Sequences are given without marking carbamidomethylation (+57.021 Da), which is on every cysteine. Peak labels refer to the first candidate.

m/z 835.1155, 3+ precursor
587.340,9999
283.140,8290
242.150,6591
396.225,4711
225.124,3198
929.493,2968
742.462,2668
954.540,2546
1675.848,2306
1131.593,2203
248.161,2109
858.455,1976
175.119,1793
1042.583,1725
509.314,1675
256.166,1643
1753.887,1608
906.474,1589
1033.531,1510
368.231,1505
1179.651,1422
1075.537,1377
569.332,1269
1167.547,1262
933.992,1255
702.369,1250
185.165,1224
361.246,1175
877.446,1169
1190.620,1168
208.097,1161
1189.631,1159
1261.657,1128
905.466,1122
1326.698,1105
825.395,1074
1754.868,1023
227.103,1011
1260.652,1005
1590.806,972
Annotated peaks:
248.161 y2 +TK
361.246 y3 +L
587.340 y5 +PE
702.369 y6 +D
858.455 y8 +GV
929.493 y9 +A
1042.583 y10 +L
1179.651 y11 +H
1326.698 y12 +F
1590.806 y14 +TY
1753.887 y15 +Y
877.446 y15^2
933.992 y16^2 +I
1131.593 y20^2
242.150 b2 +IQ
396.225 b4 +PG
569.332 y5-H2O
225.124 b2-NH3
368.231 a4
227.103 int(PE)
283.140 int(QPG)
Candidate sequences:
1. IQPGQIIYTYFHLAGVDPELTK [very strong, 99%]
Mods: none
Share of listed intensity explained: 67%
Backbone bonds with an ion: 14 of 21
Protein match: Alanine dehydrogenase (ald, Q1D4V2)
Residues: 85-106
Neutral mass: 2502.325 Da
Order taken from the database: I1-Q2, P3-G4, Q5-I6, T9-Y10, G15-V16, P18-E19, T21-K22

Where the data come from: Species of origin: Myxococcus xanthus DK 1622. Recorded for this sample: strain: DK1622 derivative. The proteins had been digested by trypsin. The spectra were recorded on Q Exactive.